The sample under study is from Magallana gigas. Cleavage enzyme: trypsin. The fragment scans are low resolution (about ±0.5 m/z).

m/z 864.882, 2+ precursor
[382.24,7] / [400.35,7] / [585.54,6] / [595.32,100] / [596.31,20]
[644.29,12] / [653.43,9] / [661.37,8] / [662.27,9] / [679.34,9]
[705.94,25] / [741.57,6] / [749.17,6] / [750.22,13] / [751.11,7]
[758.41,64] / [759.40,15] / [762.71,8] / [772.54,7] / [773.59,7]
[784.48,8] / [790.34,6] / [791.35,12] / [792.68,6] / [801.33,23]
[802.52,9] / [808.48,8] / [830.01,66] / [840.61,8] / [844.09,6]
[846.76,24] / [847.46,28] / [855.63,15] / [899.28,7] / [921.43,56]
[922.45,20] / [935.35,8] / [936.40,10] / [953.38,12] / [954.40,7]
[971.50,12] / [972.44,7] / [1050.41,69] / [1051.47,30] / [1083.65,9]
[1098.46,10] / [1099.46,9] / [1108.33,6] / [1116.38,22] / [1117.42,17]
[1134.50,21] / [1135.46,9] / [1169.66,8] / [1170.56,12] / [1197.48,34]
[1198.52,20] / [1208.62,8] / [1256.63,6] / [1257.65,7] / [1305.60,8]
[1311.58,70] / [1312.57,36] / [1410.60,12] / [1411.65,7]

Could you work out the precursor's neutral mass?
1727.749 Da, the result of (m/z minus 1.00728) times 2.

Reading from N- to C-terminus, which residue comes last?
It is lysine (K).

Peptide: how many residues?
It contains 15 residues.

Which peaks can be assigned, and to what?
mz,ion
595.32,y5
758.41,y6 +Y
921.43,y7 +Y
1050.41,y8 +E
1197.48,y9 +F
1311.58,y10 +N
1410.60,y11 +V
705.94,y11^2
679.34,b7
808.48,b8 +E
971.50,b9 +Y
1134.50,b10 +Y
661.37,b7-18
662.27,b7-17
790.34,b8-18
791.35,b8-17
953.38,b9-18
1116.38,b10-18
596.31,y5 iso1
759.40,y6 iso1
922.45,y7 iso1
972.44,b9 iso1
1051.47,y8 iso1
1135.46,b10 iso1
1198.52,y9 iso1
1312.57,y10 iso1
1411.65,y11 iso1

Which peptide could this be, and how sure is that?
GSSSVNFEYYPMGYK (almost certain)

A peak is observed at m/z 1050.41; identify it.
m/z 1050.41 is assigned as y8, that is, the last 8 residues (EYYPMGYK), charge 1+.

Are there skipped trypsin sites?
The peptide contains none.

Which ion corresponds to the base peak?
What appears at m/z 595.32 is y5, namely the last 5 residues (PMGYK), charge 1+.